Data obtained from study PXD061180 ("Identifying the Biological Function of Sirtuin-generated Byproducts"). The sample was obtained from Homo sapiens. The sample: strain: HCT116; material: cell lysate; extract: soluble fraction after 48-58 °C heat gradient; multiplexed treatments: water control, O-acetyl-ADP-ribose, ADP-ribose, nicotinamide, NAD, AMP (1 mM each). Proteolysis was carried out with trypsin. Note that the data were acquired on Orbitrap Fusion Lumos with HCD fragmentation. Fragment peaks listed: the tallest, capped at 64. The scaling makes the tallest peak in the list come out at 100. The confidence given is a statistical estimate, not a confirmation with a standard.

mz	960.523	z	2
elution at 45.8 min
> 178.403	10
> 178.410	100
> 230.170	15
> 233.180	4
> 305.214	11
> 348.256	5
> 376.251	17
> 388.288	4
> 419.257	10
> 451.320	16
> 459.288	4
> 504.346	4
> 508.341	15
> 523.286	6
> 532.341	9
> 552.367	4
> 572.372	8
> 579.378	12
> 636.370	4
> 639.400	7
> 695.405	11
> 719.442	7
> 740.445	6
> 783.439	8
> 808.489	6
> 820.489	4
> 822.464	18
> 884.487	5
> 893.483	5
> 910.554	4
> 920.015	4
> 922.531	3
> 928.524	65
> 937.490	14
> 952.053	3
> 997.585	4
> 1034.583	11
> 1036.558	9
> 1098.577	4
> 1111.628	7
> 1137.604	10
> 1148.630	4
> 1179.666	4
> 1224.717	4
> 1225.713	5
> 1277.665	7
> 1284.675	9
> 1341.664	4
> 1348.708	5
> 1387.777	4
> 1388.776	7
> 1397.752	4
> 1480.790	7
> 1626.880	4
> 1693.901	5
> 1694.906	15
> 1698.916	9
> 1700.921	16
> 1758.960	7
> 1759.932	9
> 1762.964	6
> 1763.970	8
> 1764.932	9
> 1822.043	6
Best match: (tmtpro)-AM(ox)LFTVDNEAGK(tmtpro) [very strong]
Chemical formula: C72[13C]14H140N16[15N]4O26S; Share of listed intensity explained: 47%; Bond coverage: 10 of 11; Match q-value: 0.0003; Protein match: Alanine--tRNA ligase, cytoplasmic (AARS1, P49588); Organism: Homo sapiens; Neutral mass: 1919.031 Da; Specificity: one end was not made by the enzyme
What each peak is: 451.320 -> y1, 508.341 -> y2, 579.378 -> y3, 822.464 -> y5, 937.490 -> y6, 1036.558 -> y7, 1137.604 -> y8, 1284.675 -> y9, 1397.752 -> y10, 376.251 -> b1, 523.286 -> b2, 636.370 -> b3, 783.439 -> b4, 884.487 -> b5, 1098.577 -> b7, 1341.664 -> b9, 1480.790 -> y11-CH4SO, 459.288 -> b2-CH4SO, 572.372 -> b3-CH4SO, 719.442 -> b4-CH4SO, 820.489 -> b5-CH4SO, 1034.583 -> b7-CH4SO, 1148.630 -> b8-CH4SO, 1277.665 -> b9-CH4SO, 1348.708 -> b10-CH4SO, 348.256 -> a1, 928.524 -> parent-CH4SO++, 305.214 -> cleaved tag